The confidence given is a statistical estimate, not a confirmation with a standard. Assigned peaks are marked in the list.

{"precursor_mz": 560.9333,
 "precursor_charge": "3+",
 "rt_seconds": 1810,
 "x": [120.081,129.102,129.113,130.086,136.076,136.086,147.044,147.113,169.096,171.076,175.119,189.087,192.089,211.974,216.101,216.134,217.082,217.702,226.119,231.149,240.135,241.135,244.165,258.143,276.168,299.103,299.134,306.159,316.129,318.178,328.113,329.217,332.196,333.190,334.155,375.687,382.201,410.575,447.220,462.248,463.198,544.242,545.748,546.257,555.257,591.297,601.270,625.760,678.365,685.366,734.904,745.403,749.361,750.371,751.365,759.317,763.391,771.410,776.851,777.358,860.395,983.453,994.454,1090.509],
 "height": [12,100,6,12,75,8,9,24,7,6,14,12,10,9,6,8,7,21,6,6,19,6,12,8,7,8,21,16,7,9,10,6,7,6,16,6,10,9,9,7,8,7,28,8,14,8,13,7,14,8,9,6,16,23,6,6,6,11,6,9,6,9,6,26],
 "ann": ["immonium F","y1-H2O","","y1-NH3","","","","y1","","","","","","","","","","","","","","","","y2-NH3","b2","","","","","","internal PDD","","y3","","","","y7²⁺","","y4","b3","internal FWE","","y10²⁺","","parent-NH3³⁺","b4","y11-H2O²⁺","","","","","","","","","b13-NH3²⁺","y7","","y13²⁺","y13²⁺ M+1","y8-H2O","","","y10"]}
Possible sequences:
1. KFWEPDDSTKDGQK - 0.99
PTMs: none
Formula: C74H109N19O26
Theoretical neutral mass: 1679.7791 Da
Mass error: -0.6 ppm
Explained intensity: 41%
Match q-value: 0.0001
Protein: Pumilio homolog 2 (Pum2, Q80U58)
Order not fixed by the main ion series: P5-D7, S8-K10, G12-Q13

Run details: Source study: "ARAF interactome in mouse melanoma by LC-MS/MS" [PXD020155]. Source organism: Mus musculus. Protein cleavage by trypsin. The spectra come from Q Exactive HF-X, and fragmentation was by HCD.